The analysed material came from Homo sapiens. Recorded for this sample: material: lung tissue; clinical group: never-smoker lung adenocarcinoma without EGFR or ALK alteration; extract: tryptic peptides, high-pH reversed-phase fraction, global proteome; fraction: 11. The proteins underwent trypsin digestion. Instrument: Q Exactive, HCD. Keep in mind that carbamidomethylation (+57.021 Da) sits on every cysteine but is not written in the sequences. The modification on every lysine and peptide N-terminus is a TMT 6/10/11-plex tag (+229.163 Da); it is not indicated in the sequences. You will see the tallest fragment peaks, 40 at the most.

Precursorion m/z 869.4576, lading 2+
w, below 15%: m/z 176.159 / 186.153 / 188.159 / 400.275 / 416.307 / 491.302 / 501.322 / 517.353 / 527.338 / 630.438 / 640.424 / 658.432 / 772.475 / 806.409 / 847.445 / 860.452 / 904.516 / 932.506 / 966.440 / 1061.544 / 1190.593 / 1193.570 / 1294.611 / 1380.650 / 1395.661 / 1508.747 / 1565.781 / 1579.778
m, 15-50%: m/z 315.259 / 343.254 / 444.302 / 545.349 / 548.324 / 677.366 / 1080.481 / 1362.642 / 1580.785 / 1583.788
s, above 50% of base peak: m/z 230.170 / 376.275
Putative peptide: LTTINCEEGDK
Estimated probability: 0.99
Could also be: nothing close
Elemental formula: C67[13C]8H126N16[15N]2O26S
Monoisotopic mass: 1736.9020 Da
Precursor error: -0.8 ppm
Organism: Homo sapiens
Observed mass: 1736.901 Da
Residues whose order the peaks leave open: none
Peak assignments:
  230.170 cleaved tag
  315.259 a1
  343.254 b1
  376.275 y1
  416.307 a2
  444.302 b2
  491.302 y2
  517.353 a3
  527.338 b3-H2O
  545.349 b3
  548.324 y3
  630.438 a4
  640.424 b4-H2O
  658.432 b4
  677.366 y4
  772.475 b5
  806.409 y5
  860.452 p-H2O(2+)
  904.516 a6
  932.506 b6
  966.440 y6
  1061.544 b7
  1080.481 y7
  1190.593 b8
  1193.570 y8
  1294.611 y9
  1362.642 b10
  1395.661 y10